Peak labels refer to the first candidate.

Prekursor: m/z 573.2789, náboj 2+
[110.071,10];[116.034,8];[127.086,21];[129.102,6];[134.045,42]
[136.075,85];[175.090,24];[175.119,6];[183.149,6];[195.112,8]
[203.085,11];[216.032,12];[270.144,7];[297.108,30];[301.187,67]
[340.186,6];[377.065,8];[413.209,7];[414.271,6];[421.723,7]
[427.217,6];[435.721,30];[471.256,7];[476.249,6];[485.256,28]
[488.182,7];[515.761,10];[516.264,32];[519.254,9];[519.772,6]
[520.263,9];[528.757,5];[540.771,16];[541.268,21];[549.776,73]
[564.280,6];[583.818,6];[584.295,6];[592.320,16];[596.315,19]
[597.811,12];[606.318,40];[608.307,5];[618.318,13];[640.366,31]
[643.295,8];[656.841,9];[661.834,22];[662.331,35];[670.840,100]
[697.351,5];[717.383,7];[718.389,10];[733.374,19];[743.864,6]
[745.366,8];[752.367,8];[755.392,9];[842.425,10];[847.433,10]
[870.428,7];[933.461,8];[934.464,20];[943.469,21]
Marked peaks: 301.187: y3 +PGK; 414.271: y4 +I; 640.366: y6 +PE; 755.392: y7 +D; 842.425: y8 +S; 943.469: y9 +T; 203.085: b2 +AM; 129.102: y1-H2O; 528.757: y10-H2O^2+; 488.182: b5-H2O; 175.090: a2
Putative IDs:
  AMTSDPEIPGK (99%)
Chemical formula: C48H80N12O18S
Mass error: -0.2 ppm
Cleavages seen: 6 of 10
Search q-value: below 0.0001
Precursor neutral mass: 1144.543 Da
Stretches of unproven order: A1-M2, P6-E7, P9-K11

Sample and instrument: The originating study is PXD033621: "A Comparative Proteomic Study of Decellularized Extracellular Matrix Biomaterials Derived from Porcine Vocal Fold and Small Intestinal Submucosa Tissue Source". Taxon: Sus scrofa. The digest was prepared with trypsin. The experiment used Orbitrap Fusion as its mass spectrometer.